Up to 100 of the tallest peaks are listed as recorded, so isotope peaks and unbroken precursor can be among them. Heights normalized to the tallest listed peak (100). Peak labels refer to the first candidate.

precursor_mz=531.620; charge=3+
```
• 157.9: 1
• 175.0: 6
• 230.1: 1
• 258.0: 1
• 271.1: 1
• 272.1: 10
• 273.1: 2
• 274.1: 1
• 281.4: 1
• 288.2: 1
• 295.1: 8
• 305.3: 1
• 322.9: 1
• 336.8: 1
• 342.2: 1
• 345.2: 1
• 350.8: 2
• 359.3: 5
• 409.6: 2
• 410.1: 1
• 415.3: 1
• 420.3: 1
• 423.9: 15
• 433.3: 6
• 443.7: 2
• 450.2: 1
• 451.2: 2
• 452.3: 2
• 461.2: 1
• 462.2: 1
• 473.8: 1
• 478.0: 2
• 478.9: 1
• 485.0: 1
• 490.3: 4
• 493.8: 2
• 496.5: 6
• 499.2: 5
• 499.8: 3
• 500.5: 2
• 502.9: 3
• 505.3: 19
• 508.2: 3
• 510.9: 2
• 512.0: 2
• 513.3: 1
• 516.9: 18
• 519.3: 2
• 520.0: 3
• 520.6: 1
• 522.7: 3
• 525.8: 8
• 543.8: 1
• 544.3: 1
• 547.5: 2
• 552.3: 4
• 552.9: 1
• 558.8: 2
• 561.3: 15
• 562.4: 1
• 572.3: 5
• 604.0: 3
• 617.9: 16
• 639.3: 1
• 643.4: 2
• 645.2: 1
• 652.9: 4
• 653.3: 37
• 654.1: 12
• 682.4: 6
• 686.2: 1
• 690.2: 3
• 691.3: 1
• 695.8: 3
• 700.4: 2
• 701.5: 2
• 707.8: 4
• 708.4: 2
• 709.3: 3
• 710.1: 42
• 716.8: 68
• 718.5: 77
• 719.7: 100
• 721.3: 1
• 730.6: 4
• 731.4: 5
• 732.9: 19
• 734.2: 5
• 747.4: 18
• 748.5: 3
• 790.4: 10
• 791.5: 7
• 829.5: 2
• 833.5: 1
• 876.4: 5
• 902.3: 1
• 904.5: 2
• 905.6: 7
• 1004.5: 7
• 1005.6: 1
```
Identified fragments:
  175.0 y1
  359.3 y3
  490.3 y4
  561.3 y5
  747.4 y7
  876.4 y8
  1004.5 y9
  502.9 y9^2
  433.3 b1
  295.1 b2^2
  423.9 b4^2
  516.9 b6^2
  552.3 b7^2
  617.9 b8^2
  653.3 b9^2
  710.1 b10^2
  700.4 b3-NH3
  525.8 p-H2O^3
  562.4 y5 isotope
  748.5 y7 isotope
  1005.6 y9 isotope
Peptide: [TMTpro]-QRQEGEAMALR
Est. probability: 99%
Other candidates: n/a
Mods: a TMTpro tag on the N-terminus
Calculated mass: 1591.8425 Da
Intensity explained: 32%
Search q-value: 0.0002
Protein's organism: Mus musculus
Neutral mass: 1591.838 Da
Order taken from the database: G5-E6

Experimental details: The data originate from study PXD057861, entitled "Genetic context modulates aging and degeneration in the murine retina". Sample source (organism): Mus musculus. Conditions of this sample: material: retina; mixed conditions: nine mouse strains at 4, 12 and 18 months, both sexes, plus pooled carrier channel. Proteins were cut into peptides with trypsin. Note that the data were acquired on Orbitrap Eclipse with CID fragmentation. The fragment scans are low resolution (about ±0.5 m/z).